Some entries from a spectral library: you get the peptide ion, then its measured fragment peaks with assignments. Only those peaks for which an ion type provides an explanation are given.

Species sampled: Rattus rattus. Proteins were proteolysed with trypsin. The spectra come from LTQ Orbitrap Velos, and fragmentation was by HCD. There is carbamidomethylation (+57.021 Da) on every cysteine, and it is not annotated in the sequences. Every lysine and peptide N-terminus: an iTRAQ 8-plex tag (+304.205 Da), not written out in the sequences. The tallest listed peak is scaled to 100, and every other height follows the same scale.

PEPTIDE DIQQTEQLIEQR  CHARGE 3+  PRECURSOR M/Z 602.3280
> 101.07/21 "imm(Q)"
> 102.05/6 "imm(E)"
> 175.12/13 "y1"
> 242.15/6 "internal IQ"
> 286.15/6 "y2-NH3"
> 303.18/36 "y2"
> 384.72/7 "y6-H2O^2+"
> 420.24/100 "b1"
> 432.22/41 "y3"
> 505.33/6 "a2"
> 533.32/66 "b2"
> 545.30/55 "y4"
> 658.39/42 "y5"
> 661.38/63 "b3"
> 768.44/7 "y6-H2O"
> 769.42/16 "y6-NH3"
> 786.45/44 "y6"
> 789.44/28 "b4"
> 872.48/9 "b5-H2O"
> 890.48/7 "b5"
> 915.49/28 "y7"
> 1016.54/24 "y8"
> 1019.53/9 "b6"
> 1144.60/8 "y9"
> 1147.59/10 "b7"
Estimated confidence: confident, 99%

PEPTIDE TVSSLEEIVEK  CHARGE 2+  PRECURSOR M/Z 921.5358
> 102.05/32 "imm(E)"
> 305.21/26 "tag ion"
> 406.26/100 "b1"
> 451.32/31 "y1"
> 487.32/37 "b2-H2O"
> 505.33/39 "b2"
> 574.35/35 "b3-H2O"
> 592.36/31 "b3"
> 661.38/49 "b4-H2O"
> 679.39/32 "b4"
Estimated confidence: confident, 99%

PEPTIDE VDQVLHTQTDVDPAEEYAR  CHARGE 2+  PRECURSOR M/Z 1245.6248
> 110.07/3 "imm(H)"
> 175.12/11 "y1"
> 251.15/2 "internal LH"
> 298.14/4 "internal PAE"
> 305.21/4 "tag ion"
> 376.28/6 "a1"
> 404.28/21 "b1"
> 409.22/8 "y3"
> 427.18/6 "internal DVDP"
> 519.30/39 "b2"
> 538.26/9 "y4"
> 590.25/2 "internal PAEEY"
> 619.37/4 "a3"
> 647.36/39 "b3"
> 667.31/2 "y5"
> 718.44/9 "a4"
> 746.43/22 "b4"
> 817.38/2 "y7-H2O"
> 818.38/3 "y7-NH3"
> 835.39/100 "y7"
> 859.52/11 "b5"
> 950.43/2 "y8"
> 996.58/3 "b6"
> 1049.48/4 "y9"
Estimated confidence: confident, 99%

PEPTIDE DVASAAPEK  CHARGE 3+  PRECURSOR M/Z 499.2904
> 102.06/26 "imm(E)"
> 339.21/17 "y3^2+"
> 420.24/100 "b1"
> 451.31/47 "y1"
> 519.30/51 "b2"
> 562.35/19 "a3"
> 580.36/30 "y2"
> 590.34/40 "b3"
> 659.36/67 "b4-H2O"
> 677.41/27 "y3"
Estimated confidence: confident, 99%

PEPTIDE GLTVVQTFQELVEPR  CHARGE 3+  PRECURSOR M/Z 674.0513
> 101.07/12 "imm(Q)"
> 102.05/8 "imm(E)"
> 158.09/12 "y1-NH3"
> 175.12/43 "y1"
> 243.13/7 "internal EL"
> 255.15/25 "y2-NH3"
> 258.11/14 "internal QE"
> 272.17/100 "y2"
> 276.14/8 "internal FQ"
> 305.21/10 "tag ion"
> 362.23/27 "b1"
> 401.21/9 "y3"
> 447.32/13 "a2"
> 475.32/33 "b2"
> 500.28/11 "y4"
> 558.35/53 "b3-H2O"
> 576.36/58 "b3"
> 613.37/13 "y5"
> 657.42/18 "b4-H2O"
> 742.41/11 "y6"
> 774.50/24 "b5"
> 870.46/10 "y7"
> 902.55/13 "b6"
> 1017.54/7 "y8"
Estimated confidence: confident, 99%